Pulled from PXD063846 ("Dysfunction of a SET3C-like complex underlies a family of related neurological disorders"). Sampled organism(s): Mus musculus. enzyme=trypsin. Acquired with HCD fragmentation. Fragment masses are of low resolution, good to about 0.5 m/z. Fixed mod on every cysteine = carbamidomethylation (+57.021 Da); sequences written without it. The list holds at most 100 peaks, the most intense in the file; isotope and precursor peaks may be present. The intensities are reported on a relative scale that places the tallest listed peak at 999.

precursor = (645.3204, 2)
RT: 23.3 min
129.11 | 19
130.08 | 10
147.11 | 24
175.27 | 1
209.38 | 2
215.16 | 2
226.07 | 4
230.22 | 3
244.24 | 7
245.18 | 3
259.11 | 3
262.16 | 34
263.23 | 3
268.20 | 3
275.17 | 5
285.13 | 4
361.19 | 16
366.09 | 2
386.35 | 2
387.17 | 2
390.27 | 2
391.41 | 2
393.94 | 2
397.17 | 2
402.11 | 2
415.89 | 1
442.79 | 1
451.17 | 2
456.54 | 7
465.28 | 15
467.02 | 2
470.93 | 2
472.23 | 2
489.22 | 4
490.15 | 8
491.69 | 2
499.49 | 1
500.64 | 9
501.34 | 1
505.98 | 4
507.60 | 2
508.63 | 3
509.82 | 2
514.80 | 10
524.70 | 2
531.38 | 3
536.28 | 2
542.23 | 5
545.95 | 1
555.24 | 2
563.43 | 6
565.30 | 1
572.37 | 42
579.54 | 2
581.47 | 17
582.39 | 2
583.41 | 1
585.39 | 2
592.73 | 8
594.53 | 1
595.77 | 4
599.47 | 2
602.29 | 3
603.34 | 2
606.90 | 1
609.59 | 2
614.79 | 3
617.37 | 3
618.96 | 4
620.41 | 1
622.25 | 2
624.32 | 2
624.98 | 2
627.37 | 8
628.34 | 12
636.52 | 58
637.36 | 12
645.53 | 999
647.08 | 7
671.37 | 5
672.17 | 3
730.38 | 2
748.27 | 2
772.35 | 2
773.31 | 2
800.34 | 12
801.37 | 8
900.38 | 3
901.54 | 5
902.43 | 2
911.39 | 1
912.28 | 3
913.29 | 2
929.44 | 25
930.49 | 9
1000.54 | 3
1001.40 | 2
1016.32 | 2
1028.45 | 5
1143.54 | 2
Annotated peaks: 129.11 -> y1-H2O, 147.11 -> y1, 262.16 -> y2, 268.20 -> b2-NH3, 285.13 -> b2, 361.19 -> y3, 465.28 -> b7++, 472.23 -> y4-H2O, 490.15 -> y4, 514.80 -> b8++, 542.23 -> b4, 581.47 -> y9++, 602.29 -> y5-NH3, 636.52 -> p-H2O++, 671.37 -> b5, 672.17 -> b5 isotope, 730.38 -> y6-H2O, 748.27 -> y6, 772.35 -> a6, 800.34 -> b6, 911.39 -> b7-H2O, 929.44 -> b7, 930.49 -> b7 isotope, 1000.54 -> a8, 1028.45 -> b8
Leading candidate: KRQEEEEVDK (99%)
Monoisotopic mass: 1288.6259 Da; Precursor mass error: +0.3 ppm; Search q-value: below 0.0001; Species: Mus musculus; Neutral mass: 1288.626 Da; Residues the ladder does not order: Q3-E4